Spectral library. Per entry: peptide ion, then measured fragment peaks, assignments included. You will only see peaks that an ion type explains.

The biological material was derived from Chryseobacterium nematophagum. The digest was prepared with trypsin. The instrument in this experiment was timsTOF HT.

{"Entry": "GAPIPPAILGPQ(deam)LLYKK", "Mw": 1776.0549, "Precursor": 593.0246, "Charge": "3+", "mz": [275.206, 282.183, 284.124, 438.270, 445.773, 453.272, 492.322, 549.340, 616.334, 664.427, 671.417, 671.913, 776.458, 793.483, 890.537, 947.556, 1060.633, 1173.734, 1244.767, 1341.790, 1438.873], "intensity": [2, 2, 2, 6, 7, 3, 4, 7, 3, 5, 6, 8, 3, 2, 7, 5, 5, 3, 3, 2, 100], "assignment": ["y2", "int API", "int GPQ(deam)", "y3", "y7^2", "int PQ(deam)LL", "int PPAIL", "int PPAILG", "int PQ(deam)LLY", "y5", "y12^2", "y12^2 iso1", "y6-17", "y6", "y7", "y8", "y9", "y10", "y11", "y12", "y13"]}
Reliability: 85%